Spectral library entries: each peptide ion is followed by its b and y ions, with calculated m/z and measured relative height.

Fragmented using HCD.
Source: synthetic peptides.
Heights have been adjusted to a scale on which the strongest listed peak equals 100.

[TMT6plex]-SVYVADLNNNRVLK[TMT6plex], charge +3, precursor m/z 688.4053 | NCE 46
-----
(317.202 : 100) "b1"
(579.334 : 90) "b3"
(416.271 : 81) "b2"
(376.276 : 73) "y1"
(489.360 : 57) "y2"
(864.466 : 51) "b6"
(678.402 : 41) "b4"
(588.428 : 29) "y3"
(600.375 : 29) "y8²⁺"
(749.440 : 15) "b5"
(1199.742 : 6) "y8"
(429.790 : 5) "y5²⁺"
(824.473 : 5) "y12²⁺"
(977.551 : 5) "b7"
(372.768 : 4) "y4²⁺"
(486.811 : 3) "y6²⁺"
(738.394 : 3) "b11²⁺"
(742.941 : 3) "y11²⁺"
(1385.806 : 3) "y10"
(543.833 : 2) "y7²⁺"
(657.888 : 2) "y9²⁺"
(693.407 : 2) "y10²⁺"
(744.529 : 2) "y4"
(972.615 : 2) "y6"
(1086.658 : 2) "y7"
(1091.593 : 2) "b8"
-----

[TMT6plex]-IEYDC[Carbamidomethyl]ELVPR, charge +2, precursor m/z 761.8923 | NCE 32
-----
(773.397 : 100) "y6"
(1039.460 : 89) "b6"
(750.387 : 87) "b4"
(1152.544 : 65) "b7"
(272.172 : 60) "y2"
(1180.530 : 59) "y9"
(343.254 : 47) "b1"
(484.324 : 45) "y4"
(472.297 : 43) "b2"
(1251.613 : 42) "b8"
(1051.488 : 34) "y8"
(175.119 : 19) "y1"
(910.418 : 17) "b5"
(635.360 : 14) "b3"
(888.424 : 14) "y7"
(371.240 : 12) "y3"
(613.367 : 4) "y5"
-----

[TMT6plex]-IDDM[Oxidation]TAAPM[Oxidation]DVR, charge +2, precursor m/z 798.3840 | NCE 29
-----
(274.187 : 100) "y2"
(573.308 : 27) "b3"
(1322.581 : 27) "b10"
(458.281 : 18) "b2"
(963.465 : 18) "b7"
(1023.460 : 9) "y9"
-----

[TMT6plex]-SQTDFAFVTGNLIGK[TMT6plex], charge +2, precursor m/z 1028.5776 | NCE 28
-----
(661.335 : 100) "b4"
(433.297 : 75) "y2"
(931.577 : 53) "y7"
(1125.578 : 47) "b8"
(1395.820 : 47) "y11"
(879.441 : 44) "b6"
(1026.509 : 41) "b7"
(1030.646 : 37) "y8"
(546.381 : 32) "y3"
(830.530 : 31) "y6"
(1177.714 : 28) "y9"
(376.276 : 25) "y1"
(808.404 : 25) "b5"
(445.261 : 20) "b2"
(1248.751 : 20) "y10"
(1510.774 : 20) "b12"
(1623.858 : 18) "b13"
(659.465 : 14) "y4"
(1226.625 : 14) "b9"
(317.202 : 12) "b1"
(1397.690 : 12) "b11"
(773.508 : 10) "y5"
(546.308 : 9) "b3"
(1680.879 : 5) "b14"
-----

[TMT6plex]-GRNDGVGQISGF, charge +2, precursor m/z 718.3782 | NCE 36
-----
(507.270 : 100) "b8²⁺"
(166.086 : 24) "y1"
(672.363 : 24) "b4"
(1013.533 : 20) "b8"
(563.812 : 18) "b9²⁺"
(223.108 : 15) "y2"
(607.328 : 15) "b10²⁺"
(443.241 : 13) "b7²⁺"
(885.474 : 10) "b7"
(310.140 : 8) "y3"
(635.839 : 8) "b11²⁺"
(414.730 : 4) "b6²⁺"
(828.453 : 4) "b6"
(557.336 : 3) "b3"
(729.384 : 3) "b5"
(423.224 : 2) "y4"
(443.293 : 2) "b2"
(764.394 : 2) "y8"
(1126.617 : 2) "b9"
(287.192 : 1) "b1"
-----

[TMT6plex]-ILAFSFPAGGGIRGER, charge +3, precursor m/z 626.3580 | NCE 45
-----
(527.375 : 100) "b3"
(343.254 : 64) "b1"
(456.338 : 57) "b2"
(674.444 : 49) "b4"
(175.119 : 38) "y1"
(761.476 : 28) "b5"
(485.265 : 19) "y10²⁺"
(969.522 : 14) "y10"
(361.183 : 13) "y3"
(401.220 : 7) "y8²⁺"
(872.470 : 6) "y9"
(801.433 : 5) "y8"
(558.799 : 4) "y11²⁺"
(436.738 : 3) "y9²⁺"
(711.368 : 3) "y14²⁺"
(908.544 : 3) "b6"
(1203.623 : 3) "y12"
(304.162 : 2) "y2"
(517.284 : 2) "y4"
(602.315 : 2) "y12²⁺"
(675.849 : 2) "y13²⁺"
(767.910 : 2) "y15²⁺"
(1116.591 : 2) "y11"
(1350.691 : 2) "y13"
-----